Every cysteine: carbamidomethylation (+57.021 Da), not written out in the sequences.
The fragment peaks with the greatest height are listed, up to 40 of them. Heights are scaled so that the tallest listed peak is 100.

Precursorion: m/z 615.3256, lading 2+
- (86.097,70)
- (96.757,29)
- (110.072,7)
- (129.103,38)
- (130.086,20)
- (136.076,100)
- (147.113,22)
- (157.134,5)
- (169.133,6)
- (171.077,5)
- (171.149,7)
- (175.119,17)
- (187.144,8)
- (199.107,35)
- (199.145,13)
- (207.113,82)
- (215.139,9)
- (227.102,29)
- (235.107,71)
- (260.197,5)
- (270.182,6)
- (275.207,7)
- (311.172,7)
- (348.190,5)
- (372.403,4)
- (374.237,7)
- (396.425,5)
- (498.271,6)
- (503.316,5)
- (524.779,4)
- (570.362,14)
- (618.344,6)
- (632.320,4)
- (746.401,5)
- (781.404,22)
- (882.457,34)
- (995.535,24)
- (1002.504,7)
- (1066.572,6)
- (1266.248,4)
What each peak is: L/I immonium at 86.097; y1-H2O at 129.103; y1-NH3 at 130.086; Y immonium at 136.076; y1 at 147.113; internal-LT-CO at 187.144; a2 at 207.113; internal-LT at 215.139; b2 at 235.107; y2 at 275.207; b3 at 348.190; y8++ at 498.271; y4 at 503.316; y9-H2O++ at 524.779; y5 at 618.344; y6 at 781.404; y7 at 882.457; y8 at 995.535; y9 at 1066.572
ID: YALTYDEVKK, firm
Formula: C57H88N12O18 | Error: +2.2 ppm | Intensity explained: 71% | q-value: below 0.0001

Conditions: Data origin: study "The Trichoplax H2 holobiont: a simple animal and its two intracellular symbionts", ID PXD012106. Organism of origin: Trichoplax sp. H2. Conditions of this sample: material: whole animals. Cleavage enzyme: trypsin. The instrument was Q Exactive, and the fragmentation method was HCD.